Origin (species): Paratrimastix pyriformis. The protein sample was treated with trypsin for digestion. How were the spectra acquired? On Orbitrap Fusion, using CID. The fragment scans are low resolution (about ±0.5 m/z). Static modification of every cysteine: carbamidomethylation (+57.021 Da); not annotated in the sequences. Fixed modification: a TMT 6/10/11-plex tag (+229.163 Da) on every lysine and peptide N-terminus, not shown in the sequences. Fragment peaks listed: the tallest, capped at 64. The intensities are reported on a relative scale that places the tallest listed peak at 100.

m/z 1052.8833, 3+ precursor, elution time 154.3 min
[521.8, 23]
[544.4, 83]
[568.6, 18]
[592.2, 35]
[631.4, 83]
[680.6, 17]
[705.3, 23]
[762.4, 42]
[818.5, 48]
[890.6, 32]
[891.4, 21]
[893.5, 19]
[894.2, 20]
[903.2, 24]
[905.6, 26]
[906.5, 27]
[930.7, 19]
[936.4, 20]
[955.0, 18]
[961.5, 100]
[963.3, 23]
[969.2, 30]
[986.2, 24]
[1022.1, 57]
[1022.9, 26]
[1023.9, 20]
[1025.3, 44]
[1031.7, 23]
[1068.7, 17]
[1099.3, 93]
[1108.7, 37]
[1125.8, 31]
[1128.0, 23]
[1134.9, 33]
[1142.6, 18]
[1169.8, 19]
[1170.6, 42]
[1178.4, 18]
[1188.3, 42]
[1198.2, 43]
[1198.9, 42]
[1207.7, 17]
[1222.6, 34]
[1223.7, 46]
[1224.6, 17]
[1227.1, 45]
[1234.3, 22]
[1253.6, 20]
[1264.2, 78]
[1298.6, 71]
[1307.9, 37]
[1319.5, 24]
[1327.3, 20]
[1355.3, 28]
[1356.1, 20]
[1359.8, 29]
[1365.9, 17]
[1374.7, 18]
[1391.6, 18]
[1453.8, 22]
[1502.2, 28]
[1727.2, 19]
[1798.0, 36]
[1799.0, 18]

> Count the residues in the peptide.
A total of 26 residues.

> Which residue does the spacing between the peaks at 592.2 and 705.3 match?
Observed difference: 113.1. Matching residue: leucine or isoleucine (L/I). Residue mass: 113.1.

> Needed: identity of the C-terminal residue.
It is lysine (K).

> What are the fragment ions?
y3+ = 544.4, y4+ = 631.4, y5+ = 762.4, y6+ = 890.6, y7+ = 961.5, y8+ = 1108.7, y9+ = 1222.6, y10+ = 1359.8, y10++ = 680.6, y22++ = 1227.1, b3+ = 592.2, b4+ = 705.3, b5+ = 818.5, b10+ = 1207.7, b16+ = 1798.0, b18++ = 1025.3, b21++ = 1198.2, b25++ = 1391.6, y6+ 13C = 891.4, b16+ 13C = 1799.0

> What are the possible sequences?
YQALLGFGGAFTEAAAHNFAQMSPAK (confidence 99%)

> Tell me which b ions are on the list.
b3, b4, b5, b10, b16, b18, b21 and b25.